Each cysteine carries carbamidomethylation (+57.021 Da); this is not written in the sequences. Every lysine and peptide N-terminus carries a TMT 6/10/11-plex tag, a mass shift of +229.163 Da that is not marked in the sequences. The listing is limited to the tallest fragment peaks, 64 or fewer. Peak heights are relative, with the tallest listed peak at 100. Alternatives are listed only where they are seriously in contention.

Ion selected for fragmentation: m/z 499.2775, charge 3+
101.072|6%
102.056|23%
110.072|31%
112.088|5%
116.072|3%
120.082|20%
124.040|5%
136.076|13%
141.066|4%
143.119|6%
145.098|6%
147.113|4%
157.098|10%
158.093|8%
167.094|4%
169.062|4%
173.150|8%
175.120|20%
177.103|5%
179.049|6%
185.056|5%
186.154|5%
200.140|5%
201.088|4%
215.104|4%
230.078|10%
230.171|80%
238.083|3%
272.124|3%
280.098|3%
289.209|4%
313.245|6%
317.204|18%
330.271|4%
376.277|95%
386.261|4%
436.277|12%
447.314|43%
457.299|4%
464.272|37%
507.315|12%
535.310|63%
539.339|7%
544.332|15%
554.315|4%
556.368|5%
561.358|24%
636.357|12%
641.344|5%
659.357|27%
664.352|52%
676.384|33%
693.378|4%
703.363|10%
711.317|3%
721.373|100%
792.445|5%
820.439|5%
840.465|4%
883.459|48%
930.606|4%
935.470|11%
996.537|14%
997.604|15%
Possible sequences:
* SFAEGVDNAK (confident)
Mods: only the fixed ones
Intensity explained: 72%
Bonds covered: 9 of 9
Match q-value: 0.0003
Peptide ends: one end was not made by the enzyme
What each peak is:
102.056 → immonium E
120.082 → immonium F
157.098 → int(GV)
201.088 → int(AE)
215.104 → int(VD)
230.078 → int(DN)
230.171 → intact tag
272.124 → int(GVD)
289.209 → a1
317.204 → b1
376.277 → y1
436.277 → a2
447.314 → y2
464.272 → b2
507.315 → a3
535.310 → b3
544.332 → y3-NH3
561.358 → y3
636.357 → a4
659.357 → y4-NH3
664.352 → b4
676.384 → y4
693.378 → a5
703.363 → b5-H2O
721.373 → b5
792.445 → a6
820.439 → b6
935.470 → b7

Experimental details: Source organism: Cupriavidus necator H16. The digestion used trypsin. Instrument = Q Exactive. These are deconvoluted peaks, so an ion of higher charge, the precursor included, can appear at its 1+ m/z.